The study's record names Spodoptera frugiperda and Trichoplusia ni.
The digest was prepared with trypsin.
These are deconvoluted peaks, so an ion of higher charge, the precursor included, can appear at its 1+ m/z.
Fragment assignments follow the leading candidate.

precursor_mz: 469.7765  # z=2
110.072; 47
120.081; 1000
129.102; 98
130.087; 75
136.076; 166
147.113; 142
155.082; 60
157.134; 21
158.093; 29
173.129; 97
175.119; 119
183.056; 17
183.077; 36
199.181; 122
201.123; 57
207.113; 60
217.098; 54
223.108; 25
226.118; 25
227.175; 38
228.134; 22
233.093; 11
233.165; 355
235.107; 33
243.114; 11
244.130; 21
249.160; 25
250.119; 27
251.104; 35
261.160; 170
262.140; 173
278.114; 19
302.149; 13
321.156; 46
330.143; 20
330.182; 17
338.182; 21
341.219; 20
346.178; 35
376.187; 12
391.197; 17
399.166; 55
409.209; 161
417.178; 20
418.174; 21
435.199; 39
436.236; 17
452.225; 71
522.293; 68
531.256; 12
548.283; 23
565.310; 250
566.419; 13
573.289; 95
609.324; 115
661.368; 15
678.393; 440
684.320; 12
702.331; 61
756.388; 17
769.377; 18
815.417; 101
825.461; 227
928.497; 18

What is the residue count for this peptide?
The peptide is 7 residues long.

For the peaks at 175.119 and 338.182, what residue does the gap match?
Subtraction gives 163.063, which matches the residue mass of tyrosine (Y) (163.063).

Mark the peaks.
120.081 (F immonium), 678.393 (y5), 233.165 (a2), 565.310 (y4), 825.461 (y6), 261.160 (b2), 136.076 (Y immonium), 199.181 (IL-CO internal), 175.119 (y1), 452.225 (y3), 321.156 (y2-NH3), 435.199 (y3-NH3), 227.175 (IL internal), 158.093 (y1-NH3), 250.119 (NY-CO internal), 548.283 (y4-NH3), 228.134 (LN internal), 338.182 (y2), 341.219 (ILN internal), 278.114 (NY internal), 391.197 (LNY internal), 661.368 (y5-NH3)

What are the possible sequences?
IFILNYR
Match confidence: 0.99
Close rivals: n/a

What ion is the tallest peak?
m/z 120.081: F immonium, the immonium ion of phenylalanine.

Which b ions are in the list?
b2.

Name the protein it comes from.
M-AAA protease-interacting protein 1, mitochondrial (LOC118279318, A0A9R0ES26, Spodoptera frugiperda), residues 211 to 217 (other genes whose proteins hold it: 2).